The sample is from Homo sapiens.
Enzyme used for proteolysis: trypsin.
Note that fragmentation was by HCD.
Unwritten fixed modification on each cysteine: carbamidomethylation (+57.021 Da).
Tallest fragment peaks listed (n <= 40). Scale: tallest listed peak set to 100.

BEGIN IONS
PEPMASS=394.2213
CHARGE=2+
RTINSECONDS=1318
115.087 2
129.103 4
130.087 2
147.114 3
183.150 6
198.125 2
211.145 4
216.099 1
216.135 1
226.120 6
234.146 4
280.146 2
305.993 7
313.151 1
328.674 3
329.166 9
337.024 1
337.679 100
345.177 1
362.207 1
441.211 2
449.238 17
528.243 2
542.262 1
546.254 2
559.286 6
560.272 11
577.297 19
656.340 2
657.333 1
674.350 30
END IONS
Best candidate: LPQSQSK
Confidence in the match: 99%
Other contenders: none
PTMs: none
Formula: C33H58N10O12
Monoisotopic mass: 786.4236 Da
Mass error: +5.7 ppm
From protein: Serine/threonine-protein kinase PAK 5 (PAK5, Q9P286)
Location: 357-363
Organism: Homo sapiens
Precursor neutral mass: 786.428 Da
Order not shown by the fragments: none
Matched peaks: 129.103 = y1-H2O; 130.087 = y1-NH3; 147.114 = y1; 183.150 = a2; 198.125 = internal PQ-CO; 211.145 = b2; 216.099 = internal QS; 216.135 = y2-H2O; 226.120 = internal PQ; 234.146 = y2; 280.146 = y5-H2O++; 313.151 = internal PQS; 328.674 = y6-H2O++; 329.166 = y6-NH3++; 337.679 = y6++; 345.177 = y3-NH3; 362.207 = y3; 441.211 = internal PQSQ; 449.238 = y4; 528.243 = internal PQSQS; 559.286 = y5-H2O; 560.272 = y5-NH3; 577.297 = y5; 656.340 = y6-H2O; 674.350 = y6